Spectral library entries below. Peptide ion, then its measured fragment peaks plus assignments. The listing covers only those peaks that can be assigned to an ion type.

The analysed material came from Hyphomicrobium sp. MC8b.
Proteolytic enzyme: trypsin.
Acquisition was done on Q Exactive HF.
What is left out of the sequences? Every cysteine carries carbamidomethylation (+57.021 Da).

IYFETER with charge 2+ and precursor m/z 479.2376
* 86.10 100.0 [L/I immonium]
* 112.09 1.8 [R-17 immonium]
* 120.08 15.2 [F immonium]
* 136.08 85.8 [Y immonium]
* 158.09 4.2 [y1-17]
* 175.12 24.8 [y1]
* 203.10 1.4 [internal ET-28]
* 213.09 1.8 [internal ET-18]
* 231.10 6.3 [internal ET]
* 249.12 5.5 [internal FE-28]
* 249.16 36.7 [a2]
* 277.12 8.0 [internal FE]
* 277.15 4.5 [b2]
* 283.14 6.0 [internal YF-28]
* 286.15 1.1 [y2-18]
* 287.14 4.5 [y2-17]
* 304.16 1.0 [y2]
* 311.14 1.3 [internal YF]
* 378.17 3.0 [internal FET]
* 388.18 6.6 [y3-17]
* 405.21 13.5 [y3]
* 516.24 3.0 [y4-18]
* 534.25 11.1 [y4]
* 663.31 1.3 [y5-18]
* 664.30 1.7 [y5-17]
* 681.32 42.4 [y5]
* 844.38 10.5 [y6]
Assignment confidence: 0.99

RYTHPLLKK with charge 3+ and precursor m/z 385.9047
* 84.08 84.3 [K-17 immonium]
* 86.10 19.3 [L/I immonium]
* 101.11 2.6 [K immonium]
* 110.07 70.4 [H immonium]
* 112.09 8.7 [R-17 immonium]
* 129.10 100.0 [y1-18]
* 130.09 20.5 [y1-17]
* 147.11 21.0 [y1]
* 257.20 2.5 [y2-18]
* 275.21 8.8 [y2]
* 279.64 8.9 [b4(2+)]
* 299.72 2.5 [y5(2+)]
* 320.17 5.1 [b2]
* 324.23 5.5 [internal PLL]
* 328.17 6.2 [b5(2+)]
* 388.29 5.9 [y3]
* 393.22 8.7 [a3]
* 403.21 6.3 [b3-18]
* 404.19 2.4 [b3-17]
* 421.22 14.2 [b3]
* 501.37 2.9 [y4]
* 530.29 16.2 [a4]
* 558.28 35.4 [b4]
* 598.43 2.5 [y5]
* 638.30 2.6 [b5-17]
* 655.34 2.8 [b5]
Assignment confidence: 0.99

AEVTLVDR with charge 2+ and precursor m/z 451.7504
* 72.08 69.5 [V immonium]
* 74.06 11.6 [T immonium]
* 84.04 13.1 [E-18 immonium]
* 86.10 90.3 [L/I immonium]
* 102.06 38.6 [E immonium]
* 112.09 5.4 [R-17 immonium]
* 157.11 2.7 [y1-18]
* 158.09 13.3 [y1-17]
* 173.09 100.0 [a2]
* 173.13 4.8 [internal VT-28]
* 175.12 87.0 [y1]
* 183.11 5.5 [internal VT-18]
* 187.14 28.9 [internal TL-28]
* 201.09 93.9 [b2]
* 201.12 13.8 [internal VT]
* 215.14 18.5 [internal TL]
* 229.12 3.9 [internal EV]
* 273.12 18.0 [y2-17]
* 290.15 11.4 [y2]
* 300.16 10.2 [b3]
* 372.19 9.6 [y3-17]
* 389.21 26.5 [y3]
* 485.28 2.9 [y4-17]
* 502.30 43.6 [y4]
* 603.35 62.5 [y5]
* 702.42 30.9 [y6]
Assignment confidence: 0.99

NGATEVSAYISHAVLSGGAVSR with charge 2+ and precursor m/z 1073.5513
* 172.07 8.6 [b2]
* 175.12 9.5 [y1]
* 226.08 6.0 [b3-17]
* 633.33 21.5 [y7]
* 746.42 31.0 [y8]
* 845.48 30.0 [y9]
* 916.52 35.8 [y10]
* 1053.58 45.6 [y11]
* 1140.61 100.0 [y12]
* 1253.70 54.9 [y13]
* 1301.61 7.4 [b13]
* 1400.71 7.1 [b14]
* 1416.76 48.4 [y14]
* 1487.79 38.6 [y15]
* 1574.83 95.2 [y16]
* 1673.88 12.1 [y17]
* 1802.92 10.8 [y18]
Assignment confidence: 0.99

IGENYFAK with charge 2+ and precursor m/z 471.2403
* 84.08 3.5 [K-17 immonium]
* 86.10 100.0 [L/I immonium]
* 87.06 3.1 [N immonium]
* 102.06 1.3 [E immonium]
* 120.08 4.8 [F immonium]
* 129.10 6.6 [y1-18]
* 130.09 3.5 [y1-17]
* 136.08 3.7 [Y immonium]
* 143.12 3.0 [a2]
* 147.11 5.6 [y1]
* 171.11 4.7 [b2]
* 187.07 2.9 [internal GE]
* 200.14 1.0 [y2-18]
* 218.15 8.2 [y2]
* 244.09 1.3 [internal EN]
* 250.12 4.0 [internal NY-28]
* 278.11 2.3 [internal NY]
* 283.14 1.3 [internal YF-28]
* 301.11 6.4 [internal GEN]
* 311.14 1.0 [internal YF]
* 365.22 8.0 [y3]
* 425.18 2.8 [internal NYF]
* 464.18 3.2 [internal GENY]
* 528.28 2.5 [y4]
* 642.32 3.4 [y5]
* 828.40 5.6 [y7]
Assignment confidence: 0.99

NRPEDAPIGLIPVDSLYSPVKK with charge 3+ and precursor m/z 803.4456
* 169.13 22.8 [internal PV-28]
* 173.13 6.1 [internal SL-28]
* 183.11 7.0 [internal SL-18]
* 197.13 13.6 [internal PV]
* 201.12 20.7 [internal SL]
* 215.10 3.5 [internal VD]
* 268.16 5.5 [internal PIG]
* 275.21 5.4 [y2]
* 284.12 3.7 [internal DAP]
* 298.14 7.1 [internal DSL-18]
* 312.16 15.4 [internal PVD]
* 316.15 4.8 [internal DSL]
* 325.22 5.2 [internal PVK]
* 390.68 19.0 [b7(2+)]
* 399.19 12.1 [internal PVDS]
* 447.22 6.3 [b8(2+)]
* 471.33 22.5 [y4]
* 475.74 20.9 [b9(2+)]
* 532.28 5.8 [b10(2+)]
* 558.36 14.3 [y5]
* 612.27 22.2 [b5]
* 616.85 6.3 [y11(2+)]
* 617.35 6.7 [y11(2+)+i]
* 683.31 30.9 [b6]
* 721.42 13.4 [y6]
* 865.46 4.1 [a8]
* 893.45 4.7 [b8]
* 921.54 18.3 [y8]
* 950.47 76.1 [b9]
* 1035.55 36.6 [a10]
* 1036.56 39.9 [y9]
* 1063.55 66.3 [b10]
* 1135.63 7.0 [y10]
* 1148.64 38.1 [a11]
* 1176.63 28.0 [b11]
* 1232.68 100.0 [y11]
Assignment confidence: 0.99